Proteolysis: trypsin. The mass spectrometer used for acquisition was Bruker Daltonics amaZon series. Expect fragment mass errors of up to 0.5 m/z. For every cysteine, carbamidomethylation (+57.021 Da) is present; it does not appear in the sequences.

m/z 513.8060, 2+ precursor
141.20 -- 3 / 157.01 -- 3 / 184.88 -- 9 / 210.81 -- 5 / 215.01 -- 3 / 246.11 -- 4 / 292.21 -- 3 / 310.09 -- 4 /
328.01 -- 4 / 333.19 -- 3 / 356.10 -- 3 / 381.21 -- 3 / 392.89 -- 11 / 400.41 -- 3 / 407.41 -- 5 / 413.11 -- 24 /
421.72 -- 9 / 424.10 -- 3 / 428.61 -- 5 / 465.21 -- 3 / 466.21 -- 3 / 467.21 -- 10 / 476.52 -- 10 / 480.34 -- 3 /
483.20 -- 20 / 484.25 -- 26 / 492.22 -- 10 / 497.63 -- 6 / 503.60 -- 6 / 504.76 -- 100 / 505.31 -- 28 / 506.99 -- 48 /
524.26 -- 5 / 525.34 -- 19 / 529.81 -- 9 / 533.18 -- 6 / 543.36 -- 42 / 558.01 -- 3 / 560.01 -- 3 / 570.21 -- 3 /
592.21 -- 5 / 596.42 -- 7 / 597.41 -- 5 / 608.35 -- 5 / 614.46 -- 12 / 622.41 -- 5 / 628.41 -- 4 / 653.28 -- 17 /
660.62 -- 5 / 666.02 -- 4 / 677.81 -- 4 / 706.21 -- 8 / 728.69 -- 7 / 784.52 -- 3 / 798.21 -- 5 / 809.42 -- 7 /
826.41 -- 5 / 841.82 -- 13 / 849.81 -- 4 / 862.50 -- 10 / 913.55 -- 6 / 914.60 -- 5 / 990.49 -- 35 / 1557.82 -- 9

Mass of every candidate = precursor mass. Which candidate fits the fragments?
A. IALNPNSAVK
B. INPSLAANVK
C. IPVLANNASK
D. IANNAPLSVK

Candidate D, IANNAPLSVK. Matched b and y ions stand at 4 for A, 5 for B, 5 for C and 10 for D.

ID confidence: secure, 99%
Fragment ions:
* 157.01 = a2+
* 184.88 = b2+
* 246.11 = y2+
* 333.19 = y3+
* 413.11 = b4+
* 421.72 = y8++
* 467.21 = b5-NH3+
* 484.25 = b5+
* 504.76 = precursor-H2O++
* 525.34 = y5-H2O+
* 543.36 = y5+
* 596.42 = y6-H2O+
* 614.46 = y6+
* 862.50 = b9-H2O+
* 913.55 = y9+
* 914.60 = y9+ M+1